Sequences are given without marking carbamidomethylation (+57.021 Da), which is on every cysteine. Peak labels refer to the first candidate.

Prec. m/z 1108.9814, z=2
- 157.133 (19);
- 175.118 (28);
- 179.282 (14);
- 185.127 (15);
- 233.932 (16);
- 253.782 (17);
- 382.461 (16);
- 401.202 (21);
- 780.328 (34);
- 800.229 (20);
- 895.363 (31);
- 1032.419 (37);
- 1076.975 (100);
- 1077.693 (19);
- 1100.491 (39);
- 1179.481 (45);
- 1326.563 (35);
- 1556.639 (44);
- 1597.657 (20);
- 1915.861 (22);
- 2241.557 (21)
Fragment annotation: 175.12 y(1)+ +R, 780.33 y(6)+, 895.36 y(7)+ +D, 1032.42 y(8)+ +H, 1179.48 y(9)+ +F, 1556.64 y(12)+ +TEF, 185.13 b(2)+ +AL, 401.20 b(4)+ +ES, 1597.66 b(13)+, 157.13 a(2)+, 1076.98 p-CH4SO++
Candidate: ALESLM(+15.99)TEFFHDCTTNER (confidence 0.99)
Chemical formula: C93H141N25O34S2
Calculated mass: 2215.9514 Da
Intensity explained: 64%
Bonds covered: 9 of 17
Source protein: Exportin-6 (XPO6, Q96QU8)
Residues: 10-27
Residues the ladder does not order: A1-L2, E3-S4, L5-M6, T7-F9, T14-E17

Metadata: Sample from Homo sapiens. Source instrument: Q Exactive.